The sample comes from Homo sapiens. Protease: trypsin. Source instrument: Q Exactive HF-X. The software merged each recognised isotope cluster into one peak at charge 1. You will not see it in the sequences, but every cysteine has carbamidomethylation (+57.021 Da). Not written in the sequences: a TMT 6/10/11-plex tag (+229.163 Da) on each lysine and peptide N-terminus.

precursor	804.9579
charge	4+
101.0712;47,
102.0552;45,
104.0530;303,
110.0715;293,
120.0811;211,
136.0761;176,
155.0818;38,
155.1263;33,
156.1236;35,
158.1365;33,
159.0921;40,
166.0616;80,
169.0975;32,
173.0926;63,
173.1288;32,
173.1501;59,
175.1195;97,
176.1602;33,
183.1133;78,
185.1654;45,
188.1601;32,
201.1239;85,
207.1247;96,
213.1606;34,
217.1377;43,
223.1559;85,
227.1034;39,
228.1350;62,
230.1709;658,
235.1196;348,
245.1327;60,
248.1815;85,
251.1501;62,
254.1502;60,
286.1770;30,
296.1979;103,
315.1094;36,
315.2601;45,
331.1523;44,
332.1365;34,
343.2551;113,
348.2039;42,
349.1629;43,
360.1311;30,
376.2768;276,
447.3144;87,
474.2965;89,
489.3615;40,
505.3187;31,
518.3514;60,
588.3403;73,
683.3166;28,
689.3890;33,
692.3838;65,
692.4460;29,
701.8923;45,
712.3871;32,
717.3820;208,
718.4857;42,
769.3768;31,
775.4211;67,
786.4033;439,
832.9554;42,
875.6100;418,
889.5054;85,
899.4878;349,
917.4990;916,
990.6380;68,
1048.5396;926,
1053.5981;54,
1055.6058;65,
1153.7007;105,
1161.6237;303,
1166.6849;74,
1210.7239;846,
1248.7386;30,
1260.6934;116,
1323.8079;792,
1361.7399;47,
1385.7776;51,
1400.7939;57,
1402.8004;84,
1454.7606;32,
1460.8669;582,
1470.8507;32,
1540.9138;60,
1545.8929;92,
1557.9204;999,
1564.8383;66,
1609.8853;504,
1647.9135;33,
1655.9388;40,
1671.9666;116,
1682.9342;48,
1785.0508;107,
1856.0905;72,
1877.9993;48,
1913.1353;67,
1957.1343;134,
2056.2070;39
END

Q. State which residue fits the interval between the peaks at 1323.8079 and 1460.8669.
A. For a gap of 137.0590, the match is histidine (H), with residue mass 137.0589.

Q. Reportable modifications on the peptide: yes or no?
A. The answer is no.

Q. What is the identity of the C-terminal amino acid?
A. That is lysine (K).

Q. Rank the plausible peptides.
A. LMNESLMLVTALNPHIGYDKAAK
Reliability: 99%

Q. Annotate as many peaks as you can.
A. 1557.9204 = y10; 1048.5396 = b7; 917.4990 = b6; 1210.7239 = y7; 1323.8079 = y8; 230.1709 = intact tag; 1460.8669 = y9; 786.4033 = b5-H2O; 875.6100 = y4; 899.4878 = b6-H2O; 235.1196 = internal PH; 1161.6237 = b8; 104.0530 = immonium M; 110.0715 = immonium H; 376.2768 = y1; 717.3820 = b4; 136.0761 = immonium Y; 1957.1343 = y14; 1671.9666 = y11; 1260.6934 = b9; 343.2551 = b1; 1785.0508 = y12; 1153.7007 = y6; 207.1247 = internal PH-CO; 474.2965 = b2; 447.3144 = y2; 201.1239 = internal SL; 889.5054 = a6; 223.1559 = internal HI-CO; 183.1133 = internal SL-H2O; 588.3403 = b3; 1856.0905 = y13; 990.6380 = y5; 173.0926 = internal TA; 251.1501 = internal HI; 228.1350 = internal LN; 245.1327 = internal LM; 518.3514 = y3; 1361.7399 = b10; 185.1654 = internal LV-CO; 315.2601 = a1; 102.0552 = immonium E; 349.1629 = internal NPH; 217.1377 = internal LM-CO; 348.2039 = internal PHI; 2056.2070 = y15; 155.0818 = internal TA-H2O; 213.1606 = internal LV; 689.3890 = a4; 173.1288 = internal SL-CO; 286.1770 = internal TAL; 683.3166 = internal PHIGYD

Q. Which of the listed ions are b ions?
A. b1, b2, b3, b4, b6, b7, b8, b9 and b10.

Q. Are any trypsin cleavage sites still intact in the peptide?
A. 1, namely after K20.